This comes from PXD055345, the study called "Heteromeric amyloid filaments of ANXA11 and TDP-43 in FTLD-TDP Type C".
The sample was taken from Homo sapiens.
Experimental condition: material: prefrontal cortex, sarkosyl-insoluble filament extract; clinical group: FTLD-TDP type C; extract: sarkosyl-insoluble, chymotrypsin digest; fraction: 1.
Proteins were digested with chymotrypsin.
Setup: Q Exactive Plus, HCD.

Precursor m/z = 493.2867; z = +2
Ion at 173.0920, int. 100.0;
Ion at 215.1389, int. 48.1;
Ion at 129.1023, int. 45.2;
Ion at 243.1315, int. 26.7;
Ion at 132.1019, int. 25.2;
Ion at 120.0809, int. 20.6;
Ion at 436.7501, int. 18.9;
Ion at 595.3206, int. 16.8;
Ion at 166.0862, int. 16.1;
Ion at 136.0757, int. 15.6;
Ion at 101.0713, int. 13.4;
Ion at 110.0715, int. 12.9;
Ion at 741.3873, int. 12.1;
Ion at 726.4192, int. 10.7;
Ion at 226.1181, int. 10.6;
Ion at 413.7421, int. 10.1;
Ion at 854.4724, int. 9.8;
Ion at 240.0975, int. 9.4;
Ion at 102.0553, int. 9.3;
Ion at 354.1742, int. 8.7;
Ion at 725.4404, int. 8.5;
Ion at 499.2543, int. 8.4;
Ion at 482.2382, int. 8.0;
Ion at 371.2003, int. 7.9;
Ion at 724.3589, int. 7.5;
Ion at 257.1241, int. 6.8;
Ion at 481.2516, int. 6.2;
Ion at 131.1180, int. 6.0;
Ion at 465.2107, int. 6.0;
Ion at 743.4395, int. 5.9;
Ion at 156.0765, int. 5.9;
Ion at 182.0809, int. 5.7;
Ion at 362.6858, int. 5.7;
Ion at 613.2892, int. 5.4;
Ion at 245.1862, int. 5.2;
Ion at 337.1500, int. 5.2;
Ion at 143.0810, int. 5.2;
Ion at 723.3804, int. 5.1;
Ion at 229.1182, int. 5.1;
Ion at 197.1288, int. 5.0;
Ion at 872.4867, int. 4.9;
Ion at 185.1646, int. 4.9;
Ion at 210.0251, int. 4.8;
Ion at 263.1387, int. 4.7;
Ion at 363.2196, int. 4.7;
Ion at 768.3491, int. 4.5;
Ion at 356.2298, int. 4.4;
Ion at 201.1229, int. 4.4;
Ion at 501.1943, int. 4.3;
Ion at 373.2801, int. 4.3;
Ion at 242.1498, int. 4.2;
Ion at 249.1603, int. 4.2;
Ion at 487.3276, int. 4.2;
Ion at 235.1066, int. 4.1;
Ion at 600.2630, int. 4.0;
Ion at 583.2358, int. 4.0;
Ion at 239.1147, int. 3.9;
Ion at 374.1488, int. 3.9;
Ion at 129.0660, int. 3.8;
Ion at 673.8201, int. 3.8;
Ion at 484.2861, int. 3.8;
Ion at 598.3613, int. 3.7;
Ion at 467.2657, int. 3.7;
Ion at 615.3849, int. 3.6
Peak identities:
  101.0713 imm. Q
  102.0553 imm. E
  132.1019 y1+
  215.1389 a2+
  243.1315 b2+
  245.1862 y2+
  356.2298 NKI internal
  362.6858 b6-NH3++
  371.2003 b6++
  373.2801 y3+
  436.7501 y7++
  484.2861 parent-H2O++
  487.3276 y4+
  499.2543 b4+
  598.3613 y5-NH3+
  613.2892 b5+
  615.3849 y5+
  723.3804 b6-H2O+
  724.3589 b6-NH3+
  726.4192 y6-NH3+
  741.3873 b6+
  743.4395 y6+
  854.4724 b7+
  872.4867 y7+
Best match: LEQQNKIL (confidence 0.85); else LEQQNKLL (confidence 0.15)
Mods: none
Molecular formula: C43H76N12O14
Calculated monoisotopic mass: 984.5604 Da
Error: -1.6 ppm
Explained intensity: 38%
Bonds covered: 7 of 7
Precursor neutral mass: 984.559 Da
Stretches of unproven order: none